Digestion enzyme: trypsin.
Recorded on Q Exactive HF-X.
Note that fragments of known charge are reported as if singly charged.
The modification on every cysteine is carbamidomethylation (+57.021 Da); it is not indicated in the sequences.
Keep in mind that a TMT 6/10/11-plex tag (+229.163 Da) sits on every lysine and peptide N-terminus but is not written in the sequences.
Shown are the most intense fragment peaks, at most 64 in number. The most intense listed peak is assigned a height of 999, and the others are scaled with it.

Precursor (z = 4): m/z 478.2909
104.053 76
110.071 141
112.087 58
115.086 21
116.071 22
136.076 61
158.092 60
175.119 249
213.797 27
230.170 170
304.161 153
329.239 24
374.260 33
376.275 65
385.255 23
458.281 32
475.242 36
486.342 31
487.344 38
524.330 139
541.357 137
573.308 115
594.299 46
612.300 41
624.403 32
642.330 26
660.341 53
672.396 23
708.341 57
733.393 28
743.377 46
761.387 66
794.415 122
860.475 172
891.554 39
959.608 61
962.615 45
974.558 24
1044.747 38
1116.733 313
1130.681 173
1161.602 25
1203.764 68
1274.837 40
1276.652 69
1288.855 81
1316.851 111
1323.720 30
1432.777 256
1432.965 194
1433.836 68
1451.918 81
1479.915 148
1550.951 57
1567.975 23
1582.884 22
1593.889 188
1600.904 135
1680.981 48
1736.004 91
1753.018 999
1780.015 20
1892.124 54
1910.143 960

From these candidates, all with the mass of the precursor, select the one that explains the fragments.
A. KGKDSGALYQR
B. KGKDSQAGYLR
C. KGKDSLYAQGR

C, namely KGKDSLYAQGR. Series b and y, matched ions: 6 for A, 6 for B and 9 for C.

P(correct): 0.99
Peak labels: 112.087 (immonium R-NH3), 136.076 (immonium Y), 158.092 (y(1)-NH3), 175.119 (y(1)), 230.170 (whole tag), 594.299 (y(5)), 794.415 (y(7)), 1116.733 (b(4)), 1203.764 (b(5)), 1288.855 (a(6)), 1316.851 (b(6)), 1323.720 (y(10)), 1451.918 (a(7)), 1479.915 (b(7)), 1550.951 (b(8)), 1910.143 (precursor)